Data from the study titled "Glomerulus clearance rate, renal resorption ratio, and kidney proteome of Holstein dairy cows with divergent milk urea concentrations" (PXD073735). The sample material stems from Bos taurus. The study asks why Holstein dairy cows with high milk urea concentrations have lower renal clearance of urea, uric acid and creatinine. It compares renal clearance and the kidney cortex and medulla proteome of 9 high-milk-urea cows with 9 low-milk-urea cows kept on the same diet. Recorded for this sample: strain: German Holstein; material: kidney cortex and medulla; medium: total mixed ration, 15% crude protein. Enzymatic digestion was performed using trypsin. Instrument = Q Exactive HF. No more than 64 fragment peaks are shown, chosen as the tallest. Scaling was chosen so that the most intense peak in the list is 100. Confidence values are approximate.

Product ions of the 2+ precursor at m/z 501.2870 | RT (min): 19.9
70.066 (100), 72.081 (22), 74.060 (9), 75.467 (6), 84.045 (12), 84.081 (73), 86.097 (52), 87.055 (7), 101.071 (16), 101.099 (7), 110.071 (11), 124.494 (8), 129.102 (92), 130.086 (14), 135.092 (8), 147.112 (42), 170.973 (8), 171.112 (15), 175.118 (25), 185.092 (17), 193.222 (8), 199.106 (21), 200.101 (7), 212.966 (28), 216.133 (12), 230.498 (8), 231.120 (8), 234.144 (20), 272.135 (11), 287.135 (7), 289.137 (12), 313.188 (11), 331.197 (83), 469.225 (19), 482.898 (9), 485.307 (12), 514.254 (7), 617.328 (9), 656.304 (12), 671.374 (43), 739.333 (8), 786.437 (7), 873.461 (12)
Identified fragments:
147.11	y1
234.14	y2
331.20	y3
786.44	y7
873.46	y8
216.13	b2
671.37	b6
129.10	y1-H2O
130.09	y1-NH3
313.19	y3-H2O
199.11	b2-NH3
185.09	internal PS
70.07	P immonium
84.08	K-NH3 immonium
86.10	L/I immonium
87.06	N immonium
Matches: {"KSLNLDPSK": "99%"}
Theoretical neutral mass: 1000.5553 Da
Precursor error: +4.1 ppm
Matched intensity: 66%
Backbone bonds with an ion: 5 of 8
Source protein: 3-ketoacyl-CoA thiolase, mitochondrial (ACAA2, Q3T0R7)
Protein positions: 332-340
Neutral mass: 1000.559 Da
Peptide ends: one end was not made by the enzyme